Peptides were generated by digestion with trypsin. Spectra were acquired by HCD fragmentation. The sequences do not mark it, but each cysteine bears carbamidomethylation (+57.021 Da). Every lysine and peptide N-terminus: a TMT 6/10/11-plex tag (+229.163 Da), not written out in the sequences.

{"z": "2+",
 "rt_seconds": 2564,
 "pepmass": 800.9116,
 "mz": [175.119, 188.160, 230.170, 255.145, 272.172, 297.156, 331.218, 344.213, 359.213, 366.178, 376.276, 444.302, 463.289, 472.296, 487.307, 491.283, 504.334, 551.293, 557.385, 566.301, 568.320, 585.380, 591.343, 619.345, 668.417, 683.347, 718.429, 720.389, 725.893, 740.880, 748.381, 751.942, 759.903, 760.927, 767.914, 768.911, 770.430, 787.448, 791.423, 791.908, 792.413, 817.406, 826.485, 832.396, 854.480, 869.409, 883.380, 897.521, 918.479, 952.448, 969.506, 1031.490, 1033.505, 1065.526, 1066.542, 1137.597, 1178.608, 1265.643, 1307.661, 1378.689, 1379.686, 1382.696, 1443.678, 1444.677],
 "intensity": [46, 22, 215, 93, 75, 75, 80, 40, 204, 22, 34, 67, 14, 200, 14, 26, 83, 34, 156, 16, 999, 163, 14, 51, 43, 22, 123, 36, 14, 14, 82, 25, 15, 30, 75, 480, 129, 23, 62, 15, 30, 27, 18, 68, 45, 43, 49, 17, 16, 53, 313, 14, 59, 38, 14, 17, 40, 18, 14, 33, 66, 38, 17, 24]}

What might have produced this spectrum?
ELIM[Oxidation]GEDPAQPR
P(correct): 0.99

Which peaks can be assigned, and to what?
175.119 -> y1; 230.170 -> cleaved tag; 255.145 -> y2-NH3; 272.172 -> y2; 297.156 -> internal-PAQ; 331.218 -> a1; 359.213 -> b1; 444.302 -> a2; 472.296 -> b2; 551.293 -> y5-NH3; 557.385 -> a3; 568.320 -> y5; 585.380 -> b3; 668.417 -> b4-CH4SO; 683.347 -> y6; 768.911 -> precursor-CH4SO++; 791.908 -> precursor-H2O++; 854.480 -> b6-CH4SO; 869.409 -> y8; 918.479 -> b6; 952.448 -> y9-CH4SO; 969.506 -> b7-CH4SO; 1033.505 -> b7; 1065.526 -> y10-CH4SO; 1137.597 -> b9-CH4SO; 1178.608 -> y11-CH4SO

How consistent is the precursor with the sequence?
Taking 800.9138 as the calculated m/z, the error equals -2.7 ppm.

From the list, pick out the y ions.
y1, y2, y5, y6 and y8.

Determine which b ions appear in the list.
b1, b2, b3, b6 and b7.

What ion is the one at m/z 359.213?
m/z 359.213 corresponds to b1, i.e. the first residue (E), charge 1+.